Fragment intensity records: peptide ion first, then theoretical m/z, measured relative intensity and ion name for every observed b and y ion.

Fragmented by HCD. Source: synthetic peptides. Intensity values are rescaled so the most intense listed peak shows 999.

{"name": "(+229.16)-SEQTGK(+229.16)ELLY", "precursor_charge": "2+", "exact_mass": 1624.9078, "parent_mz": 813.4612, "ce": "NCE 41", "mz": [182.08,295.17,317.20,446.24,545.32,574.30,609.84,666.38,675.35,722.92,732.37,894.55,951.57,1052.62,1089.63,1180.68,1218.67,1309.72], "abundance": [20,30,410,639,300,460,999,310,220,100,170,40,90,70,20,40,20,30], "label": ["y(1)","y(2)","b(1)","b(2)","b(6)++","b(3)","b(7)++","b(8)++","b(4)","b(9)++","b(5)","y(5)","y(6)","y(7)","b(6)","y(8)","b(7)","y(9)"]}

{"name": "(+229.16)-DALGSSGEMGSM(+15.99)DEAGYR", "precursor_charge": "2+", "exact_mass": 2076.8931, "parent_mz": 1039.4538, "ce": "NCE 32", "mz": [175.12,338.18,345.20,395.20,416.23,466.24,529.32,586.34,595.28,673.37,710.31,760.40,817.43,946.47,1001.40,1077.51,1132.44,1134.53,1221.56,1318.50,1483.62], "abundance": [270,40,789,120,659,450,779,260,999,260,100,150,120,410,40,180,110,90,80,40,90], "label": ["y(1)","y(2)","b(1)","y(3)","b(2)","y(4)","b(3)","b(4)","y(5)","b(5)","y(6)","b(6)","b(7)","b(8)","y(9)","b(9)","y(10)","b(10)","b(11)","y(12)","b(13)"]}

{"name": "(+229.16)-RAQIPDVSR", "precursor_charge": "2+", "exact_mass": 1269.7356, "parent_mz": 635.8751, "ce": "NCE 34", "mz": [175.12,262.15,361.22,386.27,455.77,457.31,505.30,548.82,573.30,585.37,698.45,814.44,885.48,910.53,1009.60,1096.63], "abundance": [390,40,999,120,240,30,30,80,60,50,70,30,140,669,20,70], "label": ["y(1)","y(2)","y(3)","b(1)","b(6)++","b(2)","b(7)++","b(8)++","y(5)","b(3)","b(4)","y(7)","y(8)","b(6)","b(7)","b(8)"]}

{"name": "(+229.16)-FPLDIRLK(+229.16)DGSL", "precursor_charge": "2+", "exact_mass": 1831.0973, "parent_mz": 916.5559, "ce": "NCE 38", "mz": [377.24,474.29,509.32,565.86,587.38,623.37,702.40,721.47,728.44,748.44,778.98,851.01,971.59,1017.63,1130.71,1245.74,1455.87], "abundance": [999,40,90,599,50,50,809,60,230,60,799,50,60,120,739,60,350], "label": ["b(1)","b(2)","y(7)++","y(8)++","b(3)","y(9)++","b(4)","b(8)++","y(11)++","y(5)","b(9)++","b(11)++","b(6)","y(7)","y(8)","y(9)","y(11)"]}

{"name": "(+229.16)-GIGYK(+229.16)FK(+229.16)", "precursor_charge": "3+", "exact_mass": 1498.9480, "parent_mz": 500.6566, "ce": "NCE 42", "mz": [287.19,376.28,400.28,440.80,457.30,489.31,522.34,523.34,550.85,562.85,607.39,620.36,880.60], "abundance": [969,919,539,150,500,270,170,999,519,60,150,390,80], "label": ["b(1)","y(1)","b(2)","y(3)++","b(3)","b(5)++","y(4)++","y(2)","y(5)++","b(6)++","y(6)++","b(4)","y(3)"]}

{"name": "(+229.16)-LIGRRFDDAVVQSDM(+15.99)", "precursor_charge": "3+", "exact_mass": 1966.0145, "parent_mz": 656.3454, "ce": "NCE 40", "mz": [166.05,281.08,335.23,343.25,368.11,413.28,456.34,486.82,513.36,544.33,601.85,637.36,686.90,736.43,800.46,901.49], "abundance": [784,269,21,150,86,75,64,64,21,483,999,473,376,140,43,32], "label": ["y(1)","y(2)","b(4)++","b(1)","y(3)","b(5)++","b(2)","b(6)++","b(3)","b(7)++","b(8)++","b(9)++","b(10)++","b(11)++","b(12)++","b(14)++"]}

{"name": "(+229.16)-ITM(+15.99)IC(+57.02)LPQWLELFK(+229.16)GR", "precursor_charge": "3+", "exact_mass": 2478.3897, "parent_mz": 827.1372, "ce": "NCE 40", "mz": [175.12,232.14,343.25,425.28,444.30,489.80,546.34,589.40,591.34,639.38,703.41,704.42,736.47,751.94,808.48,849.55,864.45,888.50,977.54,978.59,1091.68,1202.65,1277.76,1405.82,1502.87,1615.95], "abundance": [337,98,749,315,434,43,54,152,478,174,130,380,239,684,130,413,315,163,293,586,630,65,489,174,999,87], "label": ["y(1)","y(2)","b(1)","y(5)++","b(2)","y(6)++","y(7)++","y(3)","b(3)","y(8)++","y(9)++","b(4)","y(4)","y(10)++","y(11)++","y(5)","b(5)","y(12)++","b(6)","y(6)","y(7)","b(8)","y(8)","y(9)","y(10)","y(11)"]}

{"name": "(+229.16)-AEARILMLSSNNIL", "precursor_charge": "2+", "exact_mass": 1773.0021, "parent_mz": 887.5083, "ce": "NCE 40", "mz": [245.19,301.21,430.25,501.29,507.80,564.34,607.86,637.37,651.38,657.39,708.40,765.42,883.56,1014.60,1273.73,1415.79], "abundance": [102,316,449,71,255,204,296,255,214,184,999,744,122,122,61,92], "label": ["y(2)","b(1)","b(2)","b(3)","b(7)++","b(8)++","b(9)++","y(11)++","b(10)++","b(4)","b(11)++","b(12)++","b(6)","b(7)","y(11)","b(11)"]}

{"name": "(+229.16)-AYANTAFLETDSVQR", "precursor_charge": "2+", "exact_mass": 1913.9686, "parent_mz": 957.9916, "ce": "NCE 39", "mz": [175.12,301.21,303.18,464.27,489.28,535.31,604.30,649.35,705.35,750.40,821.44,834.40,968.50,1081.59,1094.55,1165.58,1210.63,1266.63,1380.68,1426.71,1451.71], "abundance": [350,529,60,360,999,270,70,200,170,200,340,70,230,100,90,120,80,90,60,90,160], "label": ["y(1)","b(1)","y(2)","b(2)","y(4)","b(3)","y(5)","b(4)","y(6)","b(5)","b(6)","y(7)","b(7)","b(8)","y(9)","y(10)","b(9)","y(11)","y(12)","b(11)","y(13)"]}

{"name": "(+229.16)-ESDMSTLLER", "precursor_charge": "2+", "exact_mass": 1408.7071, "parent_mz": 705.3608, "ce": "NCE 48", "mz": [175.12,304.16,359.21,417.25,446.24,530.33,561.27,631.38,692.31,718.41,779.34,849.45,880.39,993.48,1051.51], "abundance": [999,110,250,80,100,70,959,30,260,30,290,150,140,20,30], "label": ["y(1)","y(2)","b(1)","y(3)","b(2)","y(4)","b(3)","y(5)","b(4)","y(6)","b(5)","y(7)","b(6)","b(7)","y(9)"]}

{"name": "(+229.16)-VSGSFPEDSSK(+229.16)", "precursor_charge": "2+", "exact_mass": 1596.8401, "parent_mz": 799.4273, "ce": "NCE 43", "mz": [329.24,376.28,416.27,463.31,473.29,550.34,560.32,665.37,707.39,794.41,891.46,933.49,1038.53,1048.51,1125.56,1135.55,1182.58,1269.62], "abundance": [849,460,430,310,480,909,999,240,290,70,549,40,60,140,20,20,40,70], "label": ["b(1)","y(1)","b(2)","y(2)","b(3)","y(3)","b(4)","y(4)","b(5)","y(5)","y(6)","b(7)","y(7)","b(8)","y(8)","b(9)","y(9)","y(10)"]}

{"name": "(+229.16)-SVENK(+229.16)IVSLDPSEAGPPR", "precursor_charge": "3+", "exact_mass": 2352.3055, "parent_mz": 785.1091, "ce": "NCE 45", "mz": [175.12,272.17,317.20,369.22,416.27,426.25,497.28,508.81,545.31,565.35,614.89,626.33,658.40,659.36,713.36,714.94,772.46,810.41,925.44,1016.61,1125.55,1129.70,1224.62], "abundance": [130,50,350,130,180,110,390,290,190,130,100,30,60,140,30,10,110,999,10,20,20,10,10], "label": ["y(1)","y(2)","b(1)","y(3)","b(2)","y(4)","y(5)","b(5)++","b(3)","b(6)++","b(7)++","y(6)","b(8)++","b(4)","y(7)","b(9)++","b(10)++","y(8)","y(9)","b(5)","y(11)","b(6)","y(12)"]}

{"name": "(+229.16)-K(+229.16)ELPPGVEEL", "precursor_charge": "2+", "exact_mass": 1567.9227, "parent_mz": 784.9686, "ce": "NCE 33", "mz": [132.10,261.14,390.19,512.33,540.84,587.43,590.38,643.33,654.90,716.47,719.42,740.38,829.55,853.47,926.61,1080.68,1179.75,1308.79], "abundance": [90,30,30,30,470,90,649,140,979,400,999,809,839,30,60,70,120,60], "label": ["y(1)","y(2)","y(3)","b(5)++","b(6)++","b(1)","b(7)++","y(6)","b(8)++","b(2)","b(9)++","y(7)","b(3)","y(8)","b(4)","b(6)","b(7)","b(8)"]}